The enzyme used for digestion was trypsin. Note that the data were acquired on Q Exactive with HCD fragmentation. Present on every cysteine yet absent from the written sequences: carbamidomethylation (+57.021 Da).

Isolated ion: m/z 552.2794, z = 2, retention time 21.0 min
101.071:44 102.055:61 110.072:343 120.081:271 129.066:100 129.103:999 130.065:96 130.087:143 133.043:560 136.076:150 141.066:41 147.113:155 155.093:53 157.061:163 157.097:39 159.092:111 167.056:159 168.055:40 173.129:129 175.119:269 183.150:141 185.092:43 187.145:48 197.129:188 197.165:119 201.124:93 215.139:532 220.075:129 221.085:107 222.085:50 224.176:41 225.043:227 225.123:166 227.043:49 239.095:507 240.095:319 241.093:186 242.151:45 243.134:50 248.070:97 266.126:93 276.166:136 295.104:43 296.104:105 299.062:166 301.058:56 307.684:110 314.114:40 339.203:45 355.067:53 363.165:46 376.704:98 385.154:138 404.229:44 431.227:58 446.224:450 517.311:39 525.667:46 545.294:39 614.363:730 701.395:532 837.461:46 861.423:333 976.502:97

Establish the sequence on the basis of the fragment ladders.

A precursor at m/z 552.2794 with charge 2+ means a neutral mass of 1102.544 Da.

y series (read from the C-terminus; start 19.018, water plus a proton):
y1 175.119: +156.101 = R
y2 276.166: +101.047 = T
y3 404.229: +128.063 = Q
y4 517.311: +113.082 = L/I
y5 614.363: +97.052 = P
y6 701.395: +87.032 = S
y7 861.423: +160.028 = C(+57.02)
From the last y ion to the intact peptide (MH+): 242.13 = a gap, perhaps E + L/I, or K + N

The steps fix <gap 242.13>CSPLQTR, where a mass stands for residues that they leave open. L = Leu or Ile.

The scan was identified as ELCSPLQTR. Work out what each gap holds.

Gap 242.13 -> EL (242.127)
Total: 1102.544 Da calculated, 1102.544 Da from the precursor.

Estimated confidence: confident
Peak identities:
101.071,imm(Q)
102.055,a1
133.043,imm(C(cam))
175.119,y1
215.139,a2
225.123,b2-H2O
243.134,b2
276.166,y2
307.684,y5²⁺
339.203,int(PLQ)
385.154,b3-H2O
404.229,y3
517.311,y4
614.363,y5
701.395,y6
861.423,y7